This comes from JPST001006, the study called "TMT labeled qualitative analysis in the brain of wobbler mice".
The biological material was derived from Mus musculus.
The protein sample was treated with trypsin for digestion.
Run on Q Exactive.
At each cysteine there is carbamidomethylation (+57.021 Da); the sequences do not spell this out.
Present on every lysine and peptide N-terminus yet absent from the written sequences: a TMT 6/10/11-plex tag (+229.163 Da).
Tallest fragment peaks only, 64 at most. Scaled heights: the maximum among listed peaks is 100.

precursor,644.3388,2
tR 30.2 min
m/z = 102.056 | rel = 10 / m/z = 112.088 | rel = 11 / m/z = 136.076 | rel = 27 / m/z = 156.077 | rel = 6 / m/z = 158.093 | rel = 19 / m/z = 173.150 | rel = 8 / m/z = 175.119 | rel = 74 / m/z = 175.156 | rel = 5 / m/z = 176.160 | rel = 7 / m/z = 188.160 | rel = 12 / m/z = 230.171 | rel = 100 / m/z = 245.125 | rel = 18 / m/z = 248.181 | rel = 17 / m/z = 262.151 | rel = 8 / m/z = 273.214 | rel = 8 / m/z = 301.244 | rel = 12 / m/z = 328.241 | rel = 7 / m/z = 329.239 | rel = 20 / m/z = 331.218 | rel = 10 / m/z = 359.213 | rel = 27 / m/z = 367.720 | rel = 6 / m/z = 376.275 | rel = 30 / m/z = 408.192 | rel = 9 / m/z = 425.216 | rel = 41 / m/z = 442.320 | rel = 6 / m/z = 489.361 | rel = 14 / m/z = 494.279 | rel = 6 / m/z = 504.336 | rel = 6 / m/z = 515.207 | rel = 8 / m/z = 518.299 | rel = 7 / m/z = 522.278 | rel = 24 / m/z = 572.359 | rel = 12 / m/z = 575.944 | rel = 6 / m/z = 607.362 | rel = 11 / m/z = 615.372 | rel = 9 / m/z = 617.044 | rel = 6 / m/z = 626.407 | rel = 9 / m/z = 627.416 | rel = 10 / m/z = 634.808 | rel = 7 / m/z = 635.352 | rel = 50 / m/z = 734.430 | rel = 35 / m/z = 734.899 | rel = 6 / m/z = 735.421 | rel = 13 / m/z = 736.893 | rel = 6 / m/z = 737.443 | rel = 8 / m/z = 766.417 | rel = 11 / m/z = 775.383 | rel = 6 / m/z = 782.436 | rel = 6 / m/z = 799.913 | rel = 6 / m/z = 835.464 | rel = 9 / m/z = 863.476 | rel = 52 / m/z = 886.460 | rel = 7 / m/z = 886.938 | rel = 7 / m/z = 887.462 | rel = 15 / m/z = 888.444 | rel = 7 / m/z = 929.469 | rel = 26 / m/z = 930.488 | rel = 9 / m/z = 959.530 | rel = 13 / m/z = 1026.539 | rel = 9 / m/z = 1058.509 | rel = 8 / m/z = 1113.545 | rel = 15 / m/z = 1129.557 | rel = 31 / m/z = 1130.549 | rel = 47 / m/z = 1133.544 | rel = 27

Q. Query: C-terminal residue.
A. Arginine, i.e. R.

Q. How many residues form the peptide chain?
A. It has 8 residues.

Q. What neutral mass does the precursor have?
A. (m/z − 1.00728) × 2 = 1286.663 Da.

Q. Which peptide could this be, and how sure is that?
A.
1. EYIVEYSR | 99%

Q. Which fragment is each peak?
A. [(102.056, "Imm-E"), (112.088, "Imm-R-NH3"), (136.076, "Imm-Y"), (158.093, "y1-NH3"), (175.119, "y1"), (230.171, "cleaved tag"), (245.125, "y2-NH3"), (262.151, "y2"), (331.218, "a1"), (359.213, "b1"), (408.192, "y3-NH3"), (425.216, "y3"), (494.279, "a2"), (522.278, "b2"), (607.362, "a3"), (734.430, "b4"), (766.417, "y6"), (863.476, "b5"), (929.469, "y7"), (1026.539, "b6")]

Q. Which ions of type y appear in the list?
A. y1, y2, y3, y6 and y7.

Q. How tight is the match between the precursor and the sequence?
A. Calculation gives m/z 644.3428, hence an error of -6.1 ppm.

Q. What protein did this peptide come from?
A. Sortilin-related receptor (Sorl1, O88307), residues 1685 to 1692.

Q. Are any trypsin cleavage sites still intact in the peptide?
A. No missed cleavages.